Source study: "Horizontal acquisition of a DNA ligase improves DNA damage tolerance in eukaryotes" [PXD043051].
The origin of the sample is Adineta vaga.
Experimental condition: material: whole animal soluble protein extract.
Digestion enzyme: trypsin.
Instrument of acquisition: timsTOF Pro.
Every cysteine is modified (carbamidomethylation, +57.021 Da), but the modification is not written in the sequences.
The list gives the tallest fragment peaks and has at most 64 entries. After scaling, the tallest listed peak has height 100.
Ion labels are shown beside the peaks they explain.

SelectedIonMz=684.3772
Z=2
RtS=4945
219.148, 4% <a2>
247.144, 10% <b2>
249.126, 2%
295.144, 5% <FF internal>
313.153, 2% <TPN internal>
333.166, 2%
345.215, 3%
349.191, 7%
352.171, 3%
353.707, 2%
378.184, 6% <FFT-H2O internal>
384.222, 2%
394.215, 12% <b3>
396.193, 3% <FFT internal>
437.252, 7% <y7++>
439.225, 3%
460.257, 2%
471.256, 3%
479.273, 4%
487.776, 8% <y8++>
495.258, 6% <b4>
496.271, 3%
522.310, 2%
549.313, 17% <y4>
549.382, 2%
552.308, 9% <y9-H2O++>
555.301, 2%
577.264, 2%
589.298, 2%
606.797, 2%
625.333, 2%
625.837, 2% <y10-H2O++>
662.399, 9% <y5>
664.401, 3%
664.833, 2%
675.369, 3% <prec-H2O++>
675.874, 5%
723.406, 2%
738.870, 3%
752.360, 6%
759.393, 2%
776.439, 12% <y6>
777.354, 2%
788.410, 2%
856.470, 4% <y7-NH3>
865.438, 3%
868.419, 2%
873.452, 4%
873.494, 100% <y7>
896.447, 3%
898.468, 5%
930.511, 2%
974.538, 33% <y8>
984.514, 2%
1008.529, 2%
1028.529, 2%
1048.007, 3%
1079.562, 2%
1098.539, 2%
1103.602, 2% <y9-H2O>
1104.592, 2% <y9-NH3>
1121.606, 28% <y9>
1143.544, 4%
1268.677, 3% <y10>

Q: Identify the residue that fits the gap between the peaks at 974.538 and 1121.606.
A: The interval measures 147.068 and matches phenylalanine (F), residue mass 147.068.

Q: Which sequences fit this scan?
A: VFFTPNINIFR - very high, 99%

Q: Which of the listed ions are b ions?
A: b2, b3 and b4.

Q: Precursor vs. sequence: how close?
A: The mass error is +0.1 ppm, as the calculated m/z is 684.3772.